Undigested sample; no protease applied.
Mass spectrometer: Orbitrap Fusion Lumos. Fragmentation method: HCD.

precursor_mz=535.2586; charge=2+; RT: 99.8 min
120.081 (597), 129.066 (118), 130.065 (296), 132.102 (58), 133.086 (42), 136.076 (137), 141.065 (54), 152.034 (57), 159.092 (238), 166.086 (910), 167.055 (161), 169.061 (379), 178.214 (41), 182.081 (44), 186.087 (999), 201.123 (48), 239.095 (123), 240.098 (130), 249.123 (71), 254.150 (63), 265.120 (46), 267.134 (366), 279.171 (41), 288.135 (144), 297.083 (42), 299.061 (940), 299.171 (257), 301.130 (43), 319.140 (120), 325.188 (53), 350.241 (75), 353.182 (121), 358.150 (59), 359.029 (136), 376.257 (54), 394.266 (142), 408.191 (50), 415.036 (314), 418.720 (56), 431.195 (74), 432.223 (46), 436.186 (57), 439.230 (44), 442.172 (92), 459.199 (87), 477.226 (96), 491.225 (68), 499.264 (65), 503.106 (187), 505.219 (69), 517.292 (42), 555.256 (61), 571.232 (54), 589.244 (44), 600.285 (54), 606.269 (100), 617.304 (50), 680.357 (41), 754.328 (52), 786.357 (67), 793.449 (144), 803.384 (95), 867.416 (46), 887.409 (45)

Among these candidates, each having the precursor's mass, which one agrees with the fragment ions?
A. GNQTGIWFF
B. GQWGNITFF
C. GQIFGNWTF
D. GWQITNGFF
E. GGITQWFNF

Option C.

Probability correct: 0.99
Peak labels: 186.087 b2; 166.086 y1; 120.081 F immonium; 169.061 b2-NH3; 267.134 y2; 299.171 b3; 159.092 W immonium; 288.135 internal-WT; 319.140 internal-FGN; 606.269 y5-H2O; 803.384 b7; 459.199 internal-GNWT; 249.123 y2-H2O; 505.219 internal-FGNW; 786.357 b7-NH3; 358.150 internal-GNW; 617.304 b6; 432.223 internal-IFGN; 887.409 b8-NH3; 301.130 internal-NW